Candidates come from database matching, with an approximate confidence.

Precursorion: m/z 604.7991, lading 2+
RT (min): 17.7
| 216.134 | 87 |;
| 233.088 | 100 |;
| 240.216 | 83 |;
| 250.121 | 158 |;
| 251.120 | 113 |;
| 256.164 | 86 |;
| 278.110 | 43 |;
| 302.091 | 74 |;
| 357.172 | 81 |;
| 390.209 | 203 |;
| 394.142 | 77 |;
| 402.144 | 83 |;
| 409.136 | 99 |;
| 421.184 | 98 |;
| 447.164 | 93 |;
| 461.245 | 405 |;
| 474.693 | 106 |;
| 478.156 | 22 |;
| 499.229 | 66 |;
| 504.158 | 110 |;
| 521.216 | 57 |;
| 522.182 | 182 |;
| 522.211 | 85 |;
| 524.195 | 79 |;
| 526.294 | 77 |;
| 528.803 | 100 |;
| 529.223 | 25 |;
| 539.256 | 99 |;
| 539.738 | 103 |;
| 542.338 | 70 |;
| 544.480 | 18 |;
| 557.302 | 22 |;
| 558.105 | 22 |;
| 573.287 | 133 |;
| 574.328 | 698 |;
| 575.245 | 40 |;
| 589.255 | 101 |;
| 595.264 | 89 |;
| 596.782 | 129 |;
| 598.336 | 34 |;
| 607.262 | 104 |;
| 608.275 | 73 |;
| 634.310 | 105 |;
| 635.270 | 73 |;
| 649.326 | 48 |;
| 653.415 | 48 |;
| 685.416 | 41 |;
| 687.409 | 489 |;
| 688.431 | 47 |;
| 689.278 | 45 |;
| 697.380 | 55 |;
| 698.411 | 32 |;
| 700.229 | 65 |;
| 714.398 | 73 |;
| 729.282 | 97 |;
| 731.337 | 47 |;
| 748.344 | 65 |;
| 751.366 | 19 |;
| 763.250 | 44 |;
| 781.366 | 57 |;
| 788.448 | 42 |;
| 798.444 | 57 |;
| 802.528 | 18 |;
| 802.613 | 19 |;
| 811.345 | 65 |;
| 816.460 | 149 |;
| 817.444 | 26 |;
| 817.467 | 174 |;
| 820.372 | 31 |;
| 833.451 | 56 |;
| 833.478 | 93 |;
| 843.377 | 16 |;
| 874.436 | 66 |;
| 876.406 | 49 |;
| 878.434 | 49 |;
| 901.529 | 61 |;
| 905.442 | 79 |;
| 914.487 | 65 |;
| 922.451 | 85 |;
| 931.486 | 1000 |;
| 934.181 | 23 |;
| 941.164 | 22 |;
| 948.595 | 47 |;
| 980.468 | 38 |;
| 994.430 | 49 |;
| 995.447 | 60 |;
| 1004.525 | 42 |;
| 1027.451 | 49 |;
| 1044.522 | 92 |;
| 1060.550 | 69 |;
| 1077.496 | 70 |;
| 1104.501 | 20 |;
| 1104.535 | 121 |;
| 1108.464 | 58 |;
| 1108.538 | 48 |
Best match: NYDEILAQSR
Reliability: 0.99
Mods: none
Explained intensity: 41%
Observed mass: 1207.584 Da
Labelled peaks: 250.121 [a2], 278.110 [b2], 390.209 [y3], 461.245 [y4], 522.182 [b4], 539.256 [y9-NH3(2+)], 557.302 [y5-NH3], 574.328 [y5], 635.270 [b5], 687.409 [y6], 731.337 [b6-NH3], 748.344 [b6], 798.444 [y7-H2O], 816.460 [y7], 931.486 [y8]

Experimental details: Sample species: Nicotiana benthamiana. Sample conditions: material: leaf; treatment: TurboID-EYFP-p14 (bait); extract: streptavidin enrichment of biotinylated proteins; dose: 200 µM biotin; time: 40 h post-infiltration plus 6 h biotin; method: timsTOF Pro 2, DDA. Protein digestion was performed with trypsin.